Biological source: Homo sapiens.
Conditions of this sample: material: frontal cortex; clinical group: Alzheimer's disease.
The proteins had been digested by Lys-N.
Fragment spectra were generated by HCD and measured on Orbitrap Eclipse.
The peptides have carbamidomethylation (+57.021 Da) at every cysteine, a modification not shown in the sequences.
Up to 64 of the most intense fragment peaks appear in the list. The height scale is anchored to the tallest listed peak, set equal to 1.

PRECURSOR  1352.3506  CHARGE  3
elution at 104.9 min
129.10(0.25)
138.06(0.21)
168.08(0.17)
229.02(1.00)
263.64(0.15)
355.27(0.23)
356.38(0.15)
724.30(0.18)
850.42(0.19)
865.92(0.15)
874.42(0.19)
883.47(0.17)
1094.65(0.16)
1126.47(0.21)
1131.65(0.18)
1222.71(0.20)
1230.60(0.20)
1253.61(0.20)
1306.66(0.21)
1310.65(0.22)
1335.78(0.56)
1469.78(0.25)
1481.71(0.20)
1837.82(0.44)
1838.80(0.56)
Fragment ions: [(724.30, "y5"), (1126.47, "y8 +ECL"), (1837.82, "y15"), (355.27, "b3 +KII"), (1094.65, "b10"), (1222.71, "b11 +Q"), (1335.78, "b12 +L")]
Proposed peptide: KIIPTLEEGLQLPSPTATSQLPLESDAVECLNYQHY
Estimated confidence: low, 60%
Other contenders: anything else, low, 40%